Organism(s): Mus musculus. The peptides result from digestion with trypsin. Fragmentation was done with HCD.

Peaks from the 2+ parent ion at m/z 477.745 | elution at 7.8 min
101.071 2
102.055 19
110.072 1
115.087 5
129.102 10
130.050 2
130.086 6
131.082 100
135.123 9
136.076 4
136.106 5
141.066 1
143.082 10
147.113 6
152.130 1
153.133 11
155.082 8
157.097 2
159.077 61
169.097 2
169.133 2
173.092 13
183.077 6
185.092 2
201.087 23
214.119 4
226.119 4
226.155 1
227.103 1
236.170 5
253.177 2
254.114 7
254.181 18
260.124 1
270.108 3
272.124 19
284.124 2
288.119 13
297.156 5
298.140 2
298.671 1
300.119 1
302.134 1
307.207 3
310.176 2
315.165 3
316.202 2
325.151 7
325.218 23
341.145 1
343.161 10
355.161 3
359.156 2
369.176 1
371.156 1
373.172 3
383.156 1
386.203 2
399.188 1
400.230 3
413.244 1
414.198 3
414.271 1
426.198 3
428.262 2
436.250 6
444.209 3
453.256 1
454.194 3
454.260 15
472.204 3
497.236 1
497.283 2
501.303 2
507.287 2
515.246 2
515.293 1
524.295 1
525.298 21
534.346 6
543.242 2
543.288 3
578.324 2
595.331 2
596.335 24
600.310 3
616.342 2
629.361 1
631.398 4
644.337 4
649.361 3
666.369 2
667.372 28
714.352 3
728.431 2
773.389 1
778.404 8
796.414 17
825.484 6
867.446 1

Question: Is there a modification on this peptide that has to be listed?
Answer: Yes, list a heavy SILAC label on K10.

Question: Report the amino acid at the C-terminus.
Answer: K = lysine.

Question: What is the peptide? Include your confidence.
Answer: SAEAAAEATK(+6.02)
Confidence: near certain

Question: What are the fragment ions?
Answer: 102.06 [imm(E)], 115.09 [internal AA-28], 131.08 [a_2], 135.12 [y_1-18], 136.11 [y_1-17], 141.07 [b_2-18], 143.08 [internal AA], 153.13 [y_1], 155.08 [internal AT-18], 159.08 [b_2], 173.09 [internal AT], 183.08 [internal AE-18], 201.09 [internal AE], 214.12 [internal AAA], 236.17 [y_2-18], 254.11 [internal AEA-18], 254.18 [y_2], 260.12 [a_3], 270.11 [b_3-18], 272.12 [internal AEA], 284.12 [internal EAT-18], 288.12 [b_3], 298.67 [y_6^2], 302.13 [internal EAT], 307.21 [y_3-18], 325.22 [y_3], 341.15 [b_4-18], 343.16 [internal AEAA], 359.16 [b_4], 373.17 [internal AEAT], 436.25 [y_4-18], 454.26 [y_4], 507.29 [y_5-18], 525.30 [y_5], 578.32 [y_6-18], 596.34 [y_6], 649.36 [y_7-18], 667.37 [y_7], 778.40 [y_8-18], 796.41 [y_8], 867.45 [y_9]

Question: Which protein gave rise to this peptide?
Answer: Triokinase/FMN cyclase (Tkfc, Q8VC30), residues 526 to 535.

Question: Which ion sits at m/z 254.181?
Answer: Ion: y_2. m/z: 254.181. Corresponds to the last 2 residues (TK), charge 1+.

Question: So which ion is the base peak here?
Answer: The ion at m/z 131.082 is a_2, corresponding to the first 2 residues (SA), charge 1+, minus CO.

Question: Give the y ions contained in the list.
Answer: y1, y2, y3, y4, y5, y6, y7, y8 and y9.